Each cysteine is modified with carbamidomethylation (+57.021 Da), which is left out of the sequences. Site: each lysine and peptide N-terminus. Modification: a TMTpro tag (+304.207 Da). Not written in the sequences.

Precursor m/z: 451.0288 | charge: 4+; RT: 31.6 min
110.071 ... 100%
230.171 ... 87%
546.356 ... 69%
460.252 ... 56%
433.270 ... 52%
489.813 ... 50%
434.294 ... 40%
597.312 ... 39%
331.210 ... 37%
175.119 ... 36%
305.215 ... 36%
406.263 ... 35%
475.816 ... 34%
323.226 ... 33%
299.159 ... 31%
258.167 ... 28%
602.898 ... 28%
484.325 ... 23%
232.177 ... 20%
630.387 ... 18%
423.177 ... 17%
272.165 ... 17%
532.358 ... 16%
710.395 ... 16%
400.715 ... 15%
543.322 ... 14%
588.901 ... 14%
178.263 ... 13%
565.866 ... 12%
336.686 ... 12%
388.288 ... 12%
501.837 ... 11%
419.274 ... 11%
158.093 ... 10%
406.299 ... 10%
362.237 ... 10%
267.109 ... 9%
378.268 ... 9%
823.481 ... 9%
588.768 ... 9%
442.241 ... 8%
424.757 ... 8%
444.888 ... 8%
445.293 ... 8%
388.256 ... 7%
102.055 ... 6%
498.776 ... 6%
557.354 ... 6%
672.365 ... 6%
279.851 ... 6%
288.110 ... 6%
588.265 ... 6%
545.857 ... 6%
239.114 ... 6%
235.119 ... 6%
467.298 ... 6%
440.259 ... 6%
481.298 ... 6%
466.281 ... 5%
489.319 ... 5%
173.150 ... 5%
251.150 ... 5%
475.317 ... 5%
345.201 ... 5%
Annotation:
- y1 +R, 175.119
- y3 +GV, 331.210
- y4 +E, 460.252
- y5 +H, 597.312
- y5++, 299.159
- y6 +I, 710.395
- y7 +L, 823.481
- b1 +G, 362.237
- b2 +L, 475.317
- b5++ +RPH, 433.270
- b6++ +L, 489.813
- b7++ +L, 546.356
- b8++ +I, 602.898
- y1-NH3, 158.093
- y4-H2O, 442.241
- b5-NH3++, 424.757
- b6-NH3++, 481.298
- int. PH, 235.119
- int. HE-CO, 239.114
- int. HL, 251.150
- int. HE, 267.109
- imm(E), 102.055
- imm(H), 110.071
- whole tag, 305.215
Plausible peptides: {"GLRPHLLIHEGVR": 0.99}
Formula: C75[13C]7H138N24[15N]2O19
Precursor mass error: +3.0 ppm
Explained intensity: 51%
Cleavages seen: 9 of 12
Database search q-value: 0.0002
Protein match: Phospholysine phosphohistidine inorganic pyrophosphate phosphatase (Lhpp, Q9D7I5)
Taxon: Mus musculus
Measured neutral mass: 1800.086 Da

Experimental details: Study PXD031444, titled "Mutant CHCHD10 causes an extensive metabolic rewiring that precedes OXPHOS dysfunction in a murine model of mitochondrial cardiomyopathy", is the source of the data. Sample from Mus musculus. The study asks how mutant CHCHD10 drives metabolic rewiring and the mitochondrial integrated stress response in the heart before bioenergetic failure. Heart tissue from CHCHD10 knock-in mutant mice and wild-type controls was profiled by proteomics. Sample details: material: heart. Protein cleavage by trypsin. The instrument was Orbitrap Fusion Lumos, and the fragmentation method was HCD.